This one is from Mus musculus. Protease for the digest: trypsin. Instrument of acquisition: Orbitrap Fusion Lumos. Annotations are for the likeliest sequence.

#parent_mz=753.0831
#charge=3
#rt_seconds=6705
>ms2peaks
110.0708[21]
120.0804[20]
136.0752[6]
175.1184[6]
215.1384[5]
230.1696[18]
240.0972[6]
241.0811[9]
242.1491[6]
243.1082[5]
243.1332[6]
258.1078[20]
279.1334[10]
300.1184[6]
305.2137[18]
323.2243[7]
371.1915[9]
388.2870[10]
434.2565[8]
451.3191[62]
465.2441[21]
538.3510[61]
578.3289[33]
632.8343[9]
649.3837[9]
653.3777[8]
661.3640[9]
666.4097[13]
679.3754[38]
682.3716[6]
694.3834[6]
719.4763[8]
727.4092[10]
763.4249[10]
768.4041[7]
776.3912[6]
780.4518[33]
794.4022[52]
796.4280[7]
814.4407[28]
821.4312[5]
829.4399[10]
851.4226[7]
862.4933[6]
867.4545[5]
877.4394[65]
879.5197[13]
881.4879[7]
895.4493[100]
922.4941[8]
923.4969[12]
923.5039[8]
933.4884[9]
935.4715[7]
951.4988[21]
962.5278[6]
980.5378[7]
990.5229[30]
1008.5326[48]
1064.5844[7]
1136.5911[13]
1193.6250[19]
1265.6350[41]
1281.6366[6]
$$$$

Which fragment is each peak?
b5 (895.4493), b5-H2O (877.4394), y1 (451.3191), y2 (538.3510), b4 (794.4022), b6 (1008.5326), b8 (1265.6350), b3 (679.3754), b2 (578.3289), y4 (780.4518), b6-H2O (990.5229), b1 (465.2441), int(QE) (258.1078), tag ion (305.2137), y5 (879.5197), b7 (1136.5911), y3 (666.4097), y4-NH3 (763.4249), int(LQE) (371.1915), b3-H2O (661.3640), y3-NH3 (649.3837), a6 (980.5378), int(LQ) (242.1491), b4-H2O (776.3912), y5-NH3 (862.4933), int(EL) (243.1332), int(QE-H2O) (240.0972), a5 (867.4545), int(NQ) (243.1082), int(IT) (215.1384)

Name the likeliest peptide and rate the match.
- [TMTpro]-C[Carbamidomethyl]ITDTLQELVNQSK[TMTpro] (confidence 99%)

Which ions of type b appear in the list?
b1, b2, b3, b4, b5, b6, b7 and b8.

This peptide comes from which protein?
Nuclear pore complex protein Nup155 (Nup155, Q99P88), residues 974 to 987.